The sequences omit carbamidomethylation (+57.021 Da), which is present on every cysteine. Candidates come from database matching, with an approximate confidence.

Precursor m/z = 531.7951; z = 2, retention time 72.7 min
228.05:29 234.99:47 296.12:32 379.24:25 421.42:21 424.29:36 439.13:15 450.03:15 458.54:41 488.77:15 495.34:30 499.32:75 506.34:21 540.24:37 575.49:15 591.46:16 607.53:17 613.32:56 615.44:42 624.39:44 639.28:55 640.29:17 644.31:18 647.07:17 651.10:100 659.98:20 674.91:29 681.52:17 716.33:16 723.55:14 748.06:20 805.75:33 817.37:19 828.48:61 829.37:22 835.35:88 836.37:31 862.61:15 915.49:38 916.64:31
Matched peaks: y2 234.99; y4 439.13; y5 540.24; y6 639.28; y8 835.35; b2 228.05; b4 424.29; b6 624.39; b7 681.52; b8 828.48; b9 915.49; y8-18 817.37; b5-17 506.34; a5 495.34; y6 iso1 640.29; b8 iso1 829.37; y8 iso1 836.37
Peptide call: KVPVVTGFSE (prob. 99%)
PTMs: none | Error: -0.1 ppm | Share of listed intensity explained: 47% | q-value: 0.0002 | Organism: Schizosaccharomyces pombe | Observed mass: 1061.576 Da | Residues whose order the peaks leave open: K1-V2, P3-V4

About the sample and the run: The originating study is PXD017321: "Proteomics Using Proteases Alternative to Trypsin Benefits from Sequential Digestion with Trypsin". The sample was sourced from Schizosaccharomyces pombe OY26. Conditions of this sample: strain: oy26; material: whole cell lysate; extract: in-gel digest with GluC. Digest: Glu-C. Spectra were recorded on LTQ Orbitrap Elite using CID fragmentation. Low-resolution MS/MS; allow 0.5 m/z on fragment masses.